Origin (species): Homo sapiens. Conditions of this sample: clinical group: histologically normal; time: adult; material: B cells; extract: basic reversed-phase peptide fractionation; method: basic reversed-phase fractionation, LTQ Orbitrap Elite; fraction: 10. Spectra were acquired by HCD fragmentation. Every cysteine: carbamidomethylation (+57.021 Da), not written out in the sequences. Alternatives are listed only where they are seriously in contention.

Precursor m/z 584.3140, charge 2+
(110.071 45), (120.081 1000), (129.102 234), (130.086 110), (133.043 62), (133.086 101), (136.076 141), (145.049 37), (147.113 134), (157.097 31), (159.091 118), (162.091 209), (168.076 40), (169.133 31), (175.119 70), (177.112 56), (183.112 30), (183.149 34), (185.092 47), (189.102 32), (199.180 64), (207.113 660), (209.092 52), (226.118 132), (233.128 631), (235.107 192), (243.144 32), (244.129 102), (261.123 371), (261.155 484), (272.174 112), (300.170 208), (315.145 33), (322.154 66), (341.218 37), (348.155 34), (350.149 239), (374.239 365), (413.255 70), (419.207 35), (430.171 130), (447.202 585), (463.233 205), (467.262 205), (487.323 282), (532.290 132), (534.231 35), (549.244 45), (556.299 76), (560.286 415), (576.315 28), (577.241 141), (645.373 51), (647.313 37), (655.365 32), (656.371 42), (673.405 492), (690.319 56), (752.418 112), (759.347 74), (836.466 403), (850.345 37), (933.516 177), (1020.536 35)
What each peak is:
m/z 147.113: y1 +K
m/z 261.155: y2 +N
m/z 374.239: y3 +I
m/z 487.323: y4 +L
m/z 673.405: y5 +W
m/z 836.466: y6 +Y
m/z 933.516: y7 +P
m/z 467.262: y7++
m/z 235.107: b2 +FS
m/z 129.102: y1-H2O
m/z 130.086: y1-NH3
m/z 243.144: y2-H2O
m/z 244.129: y2-NH3
m/z 656.371: y5-NH3
m/z 207.113: a2
m/z 157.097: internal-SP-CO
m/z 185.092: internal-SP
m/z 233.128: internal-PY-CO
m/z 261.123: internal-PY
m/z 272.174: internal-WL-CO
m/z 300.170: internal-WL
m/z 322.154: internal-YW-CO
m/z 341.218: internal-LIN
m/z 348.155: internal-SPY
m/z 350.149: internal-YW
m/z 413.255: internal-WLI
m/z 447.202: internal-PYW
m/z 463.233: internal-YWL
m/z 534.231: internal-SPYW
m/z 560.286: internal-PYWL
m/z 576.315: internal-YWLI
m/z 120.081: immonium F
m/z 136.076: immonium Y
m/z 159.091: immonium W
Best hit: FSPYWLINK [99%]
Chemical formula: C59H82N12O13 | Measured neutral mass: 1166.613 Da